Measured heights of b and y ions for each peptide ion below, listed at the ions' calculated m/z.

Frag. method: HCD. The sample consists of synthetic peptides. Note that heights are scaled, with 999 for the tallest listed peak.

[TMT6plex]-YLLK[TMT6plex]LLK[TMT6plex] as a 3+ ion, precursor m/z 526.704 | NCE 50
376.276 539 [y1] | 393.234 999 [b1] | 480.355 30 [y4(2+)] |
488.833 160 [b4(2+)] | 489.360 390 [y2] | 506.318 759 [b2] |
536.897 40 [y5(2+)] | 545.375 40 [b5(2+)] | 593.439 30 [y6(2+)] |
602.444 300 [y3] | 619.402 380 [b3] | 959.702 10 [y4] |
976.660 10 [b4]

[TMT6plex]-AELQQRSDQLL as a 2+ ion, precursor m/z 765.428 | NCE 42
132.102 60 [y1] | 245.186 80 [y2] | 301.207 360 [b1] |
430.250 839 [b2] | 478.280 120 [b6(2+)] | 521.796 40 [b7(2+)] |
543.334 889 [b3] | 579.309 999 [b8(2+)] | 643.339 150 [b9(2+)] |
671.393 599 [b4] | 699.881 40 [b10(2+)] | 731.405 60 [y6] |
799.451 200 [b5] | 859.463 60 [y7] | 987.522 110 [y8] |
1100.606 130 [y9] | 1157.611 40 [b8] | 1229.648 70 [y10]

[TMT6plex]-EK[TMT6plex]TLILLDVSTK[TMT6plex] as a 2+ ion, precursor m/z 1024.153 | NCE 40
359.213 509 [b1] | 376.276 779 [y1] | 477.323 490 [y2] |
564.355 599 [y3] | 578.889 150 [b6(2+)] | 635.431 80 [b7(2+)] |
663.424 859 [y4] | 692.944 450 [b8(2+)] | 716.471 539 [b2] |
778.451 270 [y5] | 817.518 639 [b3] | 845.050 70 [y11(2+)] |
891.535 240 [y6] | 930.602 999 [b4] | 1004.619 340 [y7] |
1043.687 989 [b5] | 1117.703 200 [y8] | 1156.771 599 [b6] |
1230.787 200 [y9] | 1269.855 250 [b7] | 1331.835 90 [y10] |
1384.882 909 [b8] | 1483.950 130 [b9]

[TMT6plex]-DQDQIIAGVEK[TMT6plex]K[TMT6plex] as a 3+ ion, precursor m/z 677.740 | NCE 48
345.197 689 [b1] | 367.270 40 [y2(2+)] | 376.276 310 [y1] |
431.792 20 [y3(2+)] | 473.256 250 [b2] | 509.837 10 [y5(2+)] |
545.355 30 [y6(2+)] | 588.283 999 [b3] | 601.897 10 [y7(2+)] |
716.341 549 [b4] | 829.425 160 [b5] | 862.576 50 [y3] |
942.509 50 [b6] | 1013.547 30 [b7] | 1018.666 30 [y5] |
1070.568 20 [b8] | 1089.703 30 [y6] | 1202.787 10 [y7]